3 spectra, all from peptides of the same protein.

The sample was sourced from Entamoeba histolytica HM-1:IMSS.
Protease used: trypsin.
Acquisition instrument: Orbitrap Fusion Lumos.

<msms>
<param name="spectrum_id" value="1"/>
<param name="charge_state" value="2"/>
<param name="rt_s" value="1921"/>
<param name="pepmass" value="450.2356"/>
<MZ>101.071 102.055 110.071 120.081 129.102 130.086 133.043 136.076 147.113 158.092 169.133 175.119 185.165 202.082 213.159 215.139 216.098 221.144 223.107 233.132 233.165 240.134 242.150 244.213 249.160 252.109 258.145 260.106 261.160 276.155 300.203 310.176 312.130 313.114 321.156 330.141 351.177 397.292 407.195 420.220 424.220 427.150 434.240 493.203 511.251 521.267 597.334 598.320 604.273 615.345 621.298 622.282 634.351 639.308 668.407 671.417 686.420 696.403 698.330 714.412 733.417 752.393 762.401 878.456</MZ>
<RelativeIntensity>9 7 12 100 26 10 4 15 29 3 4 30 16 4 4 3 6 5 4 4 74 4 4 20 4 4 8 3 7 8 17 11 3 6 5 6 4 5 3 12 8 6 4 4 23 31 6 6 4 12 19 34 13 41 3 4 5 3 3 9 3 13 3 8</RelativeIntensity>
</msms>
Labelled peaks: 101.071 (immonium Q); 120.081 (immonium F); 129.102 (y1-H2O); 130.086 (y1-NH3); 136.076 (immonium Y); 147.113 (y1); 202.082 (int SN); 216.098 (int QS); 233.165 (a2); 242.150 (int IQ); 261.160 (b2); 310.176 (y2); 312.130 (int QSN-H2O); 330.141 (int QSN); 407.195 (y3-NH3); 424.220 (y3); 493.203 (int QSNY); 511.251 (y4); 621.298 (y5-H2O); 622.282 (y5-NH3); 639.308 (y5); 752.393 (y6)
Interpretation: FIQSNYK
P(correct): 99%

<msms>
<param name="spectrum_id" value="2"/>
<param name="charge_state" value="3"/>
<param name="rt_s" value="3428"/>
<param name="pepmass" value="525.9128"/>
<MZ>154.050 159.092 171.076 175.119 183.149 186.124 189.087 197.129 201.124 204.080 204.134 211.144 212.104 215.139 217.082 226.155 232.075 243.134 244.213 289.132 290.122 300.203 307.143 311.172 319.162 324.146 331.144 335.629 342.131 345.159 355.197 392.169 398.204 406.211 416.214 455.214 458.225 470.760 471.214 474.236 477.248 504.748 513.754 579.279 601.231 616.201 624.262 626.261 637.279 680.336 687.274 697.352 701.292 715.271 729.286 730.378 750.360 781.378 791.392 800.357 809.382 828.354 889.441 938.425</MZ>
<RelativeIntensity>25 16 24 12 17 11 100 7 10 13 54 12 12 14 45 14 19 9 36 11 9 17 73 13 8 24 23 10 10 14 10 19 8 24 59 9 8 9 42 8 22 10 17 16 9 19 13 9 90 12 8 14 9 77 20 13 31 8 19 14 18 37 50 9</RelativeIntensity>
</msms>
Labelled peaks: 159.092 (immonium W); 186.124 (y2-H2O); 189.087 (a2); 204.134 (y2); 217.082 (b2); 311.172 (int PNV); 319.162 (y3); 398.204 (y4-H2O); 416.214 (y4); 471.214 (int FWH); 474.236 (int PNVY); 504.748 (y9-H2O 2+); 513.754 (y9 2+); 579.279 (y5); 889.441 (y8)
Interpretation: SEFWHPNVYPDGK
P(correct): 99%
Another precursor seems to contribute: VPEDC(+57.02)NIIC(+57.02)AVC(+57.02)K, 3+, precursor 526.58. Ions: 197.129 (b2); 307.143 (y2); 406.211 (y3); 477.248 (y4); 601.231 (b5); 637.279 (y5); 715.271 (b6); 750.360 (y6); 828.354 (b7)

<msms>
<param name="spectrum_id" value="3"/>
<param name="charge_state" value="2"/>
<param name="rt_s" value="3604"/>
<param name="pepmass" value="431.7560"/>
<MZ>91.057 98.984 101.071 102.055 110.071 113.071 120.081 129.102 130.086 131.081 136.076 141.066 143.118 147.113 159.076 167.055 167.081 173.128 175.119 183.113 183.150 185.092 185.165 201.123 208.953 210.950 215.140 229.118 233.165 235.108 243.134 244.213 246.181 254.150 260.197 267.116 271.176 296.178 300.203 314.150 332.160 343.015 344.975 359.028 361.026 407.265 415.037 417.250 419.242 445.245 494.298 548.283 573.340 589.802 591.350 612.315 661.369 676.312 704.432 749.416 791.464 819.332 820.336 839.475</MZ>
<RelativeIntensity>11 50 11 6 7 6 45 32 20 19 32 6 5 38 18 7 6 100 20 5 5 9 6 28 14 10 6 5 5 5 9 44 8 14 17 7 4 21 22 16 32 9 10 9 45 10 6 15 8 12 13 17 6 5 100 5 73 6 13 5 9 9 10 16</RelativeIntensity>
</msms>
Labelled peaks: 120.081 (immonium F); 129.102 (y1-H2O); 130.086 (y1-NH3); 131.081 (a2); 141.066 (b2-H2O); 147.113 (y1); 159.076 (b2); 254.150 (b3-H2O); 260.197 (y2); 296.178 (y5 2+); 314.150 (int PSF-H2O); 332.160 (int PSF); 407.265 (y3); 445.245 (int LPSF); 494.298 (y4); 573.340 (y5-H2O); 591.350 (y5); 704.432 (y6); 791.464 (y7)
Interpretation: ASLPSFIK
P(correct): 99%

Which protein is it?
Ubiquitin-conjugating enzyme family protein (EHI_100110, C4M0U2).

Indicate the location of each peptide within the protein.
FIQSNYK (6-12), SEFWHPNVYPDGK (73-85), ASLPSFIK (162-169).

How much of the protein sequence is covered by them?
A total of 28 of 219 residues (13%).